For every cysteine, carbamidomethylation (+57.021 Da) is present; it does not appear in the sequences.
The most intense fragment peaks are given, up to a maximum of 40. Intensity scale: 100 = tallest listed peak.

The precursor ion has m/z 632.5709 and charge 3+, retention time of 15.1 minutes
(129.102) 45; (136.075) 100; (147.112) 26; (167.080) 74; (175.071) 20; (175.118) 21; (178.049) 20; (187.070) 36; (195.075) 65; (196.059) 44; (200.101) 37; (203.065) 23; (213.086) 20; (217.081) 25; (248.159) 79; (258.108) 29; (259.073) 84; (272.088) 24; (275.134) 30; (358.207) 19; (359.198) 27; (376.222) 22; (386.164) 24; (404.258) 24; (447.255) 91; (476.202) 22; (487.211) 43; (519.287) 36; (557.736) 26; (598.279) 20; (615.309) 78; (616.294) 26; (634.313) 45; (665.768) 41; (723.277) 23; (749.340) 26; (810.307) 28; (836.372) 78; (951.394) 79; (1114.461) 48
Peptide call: EM[Oxidation]SSDSEYDSDDDRTK (confident, 99%)
PTMs: oxidation on M2
Chemical formula: C72H110N20O38S
Theoretical neutral mass: 1894.7011 Da
Share of listed intensity explained: 57%
Cleavages seen: 12 of 15
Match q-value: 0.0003
Source protein: Eukaryotic translation initiation factor 5B (EIF5B, O60841)
Order not shown by the fragments: E1-M2, S6-E7
Fragment annotation:
(129.102) 45 [y1-H2O]; (136.075) 100 [imm. Y]; (147.112) 26 [y1]; (167.080) 74 [unknown]; (175.071) 20 [int(SS)]; (175.118) 21 [unknown]; (178.049) 20 [unknown]; (187.070) 36 [unknown]; (195.075) 65 [unknown]; (196.059) 44 [unknown]; (200.101) 37 [unknown]; (203.065) 23 [int(SD)]; (213.086) 20 [b2-CH4SO]; (217.081) 25 [int(SE)]; (248.159) 79 [y2]; (258.108) 29 [unknown]; (259.073) 84 [b2-H2O]; (272.088) 24 [unknown]; (275.134) 30 [unknown]; (358.207) 19 [unknown]; (359.198) 27 [unknown]; (376.222) 22 [unknown]; (386.164) 24 [unknown]; (404.258) 24 [y3]; (447.255) 91 [unknown]; (476.202) 22 [y8^2+]; (487.211) 43 [unknown]; (519.287) 36 [y4]; (557.736) 26 [y9^2+]; (598.279) 20 [unknown]; (615.309) 78 [unknown]; (616.294) 26 [y5-H2O]; (634.313) 45 [y5]; (665.768) 41 [y11^2+]; (723.277) 23 [y12^2+]; (749.340) 26 [y6]; (810.307) 28 [y14^2+]; (836.372) 78 [y7]; (951.394) 79 [y8]; (1114.461) 48 [y9]

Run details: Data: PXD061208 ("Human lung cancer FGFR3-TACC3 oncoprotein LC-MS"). This one is from Homo sapiens. Recorded for this sample: strain: A549; material: cell lysate immunoprecipitate; genotype: FGFR3 overexpression; extract: anti-FLAG immunoprecipitation. Proteins were cut into peptides with trypsin. Fragment spectra were generated by HCD and measured on Orbitrap Exploris 480.